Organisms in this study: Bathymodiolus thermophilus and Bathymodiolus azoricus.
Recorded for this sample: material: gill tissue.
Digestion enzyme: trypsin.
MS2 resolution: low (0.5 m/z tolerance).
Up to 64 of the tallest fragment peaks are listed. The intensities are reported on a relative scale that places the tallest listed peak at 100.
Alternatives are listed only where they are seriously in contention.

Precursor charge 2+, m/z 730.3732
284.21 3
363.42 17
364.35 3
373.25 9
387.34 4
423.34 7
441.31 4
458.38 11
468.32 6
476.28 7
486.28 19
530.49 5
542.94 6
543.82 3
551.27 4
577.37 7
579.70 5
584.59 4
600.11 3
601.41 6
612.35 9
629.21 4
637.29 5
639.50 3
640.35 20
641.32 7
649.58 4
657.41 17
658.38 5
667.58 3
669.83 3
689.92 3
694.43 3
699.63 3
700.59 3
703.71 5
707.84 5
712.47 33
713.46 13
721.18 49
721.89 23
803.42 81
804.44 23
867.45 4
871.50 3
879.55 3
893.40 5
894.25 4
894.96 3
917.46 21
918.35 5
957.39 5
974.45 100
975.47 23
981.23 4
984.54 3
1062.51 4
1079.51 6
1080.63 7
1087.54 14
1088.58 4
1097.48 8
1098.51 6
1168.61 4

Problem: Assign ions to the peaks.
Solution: [(476.28, "y4"), (577.37, "y5 +T"), (803.42, "y7 +PE"), (917.46, "y8 +N"), (974.45, "y9 +G"), (1087.54, "y10 +I"), (637.29, "y12^2+ +DA"), (373.25, "b4"), (486.28, "b5 +I"), (657.41, "b7 +GN"), (984.54, "b10 +PET"), (1097.48, "b11 +I"), (284.21, "b3-H2O"), (468.32, "b5-H2O"), (640.35, "b7-NH3"), (1079.51, "b11-H2O"), (458.38, "a5 or y4-H2O"), (721.18, "prec-H2O^2+"), (641.32, "b7-NH3 isotope"), (658.38, "b7 isotope"), (804.44, "y7 isotope"), (918.35, "y8 isotope"), (975.47, "y9 isotope"), (1088.58, "y10 isotope"), (1098.51, "b11 isotope")]

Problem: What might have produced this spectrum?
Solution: VSDAIGNPETISTR
Confidence: confident

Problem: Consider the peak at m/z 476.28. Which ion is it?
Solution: The signal at m/z 476.28 is annotated y4: the last 4 residues (ISTR), charge 1+.

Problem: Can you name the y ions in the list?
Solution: y4, y5, y7, y8, y9, y10 and y12.

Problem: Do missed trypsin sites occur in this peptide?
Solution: It has none.

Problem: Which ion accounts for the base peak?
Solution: Peak m/z 974.45 -> y9: the last 9 residues (GNPETISTR), charge 1+.